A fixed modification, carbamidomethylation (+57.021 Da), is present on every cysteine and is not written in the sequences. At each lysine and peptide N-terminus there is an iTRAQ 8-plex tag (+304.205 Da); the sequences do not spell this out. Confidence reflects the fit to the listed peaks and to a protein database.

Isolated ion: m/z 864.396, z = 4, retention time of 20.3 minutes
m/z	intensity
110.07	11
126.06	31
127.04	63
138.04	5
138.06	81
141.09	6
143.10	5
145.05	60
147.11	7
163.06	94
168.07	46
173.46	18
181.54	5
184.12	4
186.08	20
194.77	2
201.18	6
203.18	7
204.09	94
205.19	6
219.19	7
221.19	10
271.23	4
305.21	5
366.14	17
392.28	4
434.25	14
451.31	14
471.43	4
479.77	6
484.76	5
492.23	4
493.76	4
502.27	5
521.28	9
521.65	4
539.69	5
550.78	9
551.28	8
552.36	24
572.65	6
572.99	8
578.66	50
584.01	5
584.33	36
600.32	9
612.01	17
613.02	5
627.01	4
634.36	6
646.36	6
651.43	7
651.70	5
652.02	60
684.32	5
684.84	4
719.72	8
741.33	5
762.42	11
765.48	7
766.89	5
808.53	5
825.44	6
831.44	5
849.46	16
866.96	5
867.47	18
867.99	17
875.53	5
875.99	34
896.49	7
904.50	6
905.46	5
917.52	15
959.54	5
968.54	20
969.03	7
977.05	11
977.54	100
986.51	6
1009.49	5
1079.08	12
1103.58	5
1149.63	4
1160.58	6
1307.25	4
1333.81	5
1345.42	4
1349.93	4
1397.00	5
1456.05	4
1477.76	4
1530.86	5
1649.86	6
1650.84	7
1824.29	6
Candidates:
#1 ESLQSHN(+1702.58)VTK selected as M+1 [0.90]
PTMs: an N-glycan of composition HexNAc2Hex8 on N7
Formula: C125[13C]14H233N23[15N]2O74
Theoretical neutral mass: 3452.5648 Da
Explained intensity: 49%
Backbone bonds with an ion: 9 of 9
Protein match: Triadin (TRDN, A0A4X1TLS9)
Location: 640-649
Protein's organism: Sus scrofa
Order not fixed by the main ion series: none
Interpreted peaks: 110.07 = Imm-H; 138.06 = oxonium HexNAc fragment; 168.07 = oxonium HexNAc-2H2O; 186.08 = oxonium HexNAc-H2O; 204.09 = oxonium HexNAc; 305.21 = whole tag; 366.14 = oxonium HexHexNAc; 434.25 = b1; 451.31 = y1; 484.76 = b6-18^2+; 493.76 = b6^2+; 521.28 = b2; 550.78 = b7^2+; 552.36 = y2; 584.33 = Y0^3+; 600.32 = b8^2+; 634.36 = b3; 651.43 = y3; 652.02 = Y1^3+; 719.72 = Y2^3+; 762.42 = b4; 765.48 = y4; 831.44 = b5-18; 849.46 = b5; 875.99 = Y0^2+; 977.54 = Y1^2+; 986.51 = b6; 1079.08 = Y2^2+

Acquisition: Species sampled: Sus scrofa domesticus. Sample conditions: run type: fraction series; strain: Duroc x Landrace x Large White crossbred; material: longissimus dorsi skeletal muscle; multiplexed diets: control (1.31% lysine), lysine deficiency (0.83% lysine), lysine rescue, pooled reference; fraction: 10. The protease used was trypsin. For these measurements the instrument was Orbitrap Fusion and fragmentation was done by HCD.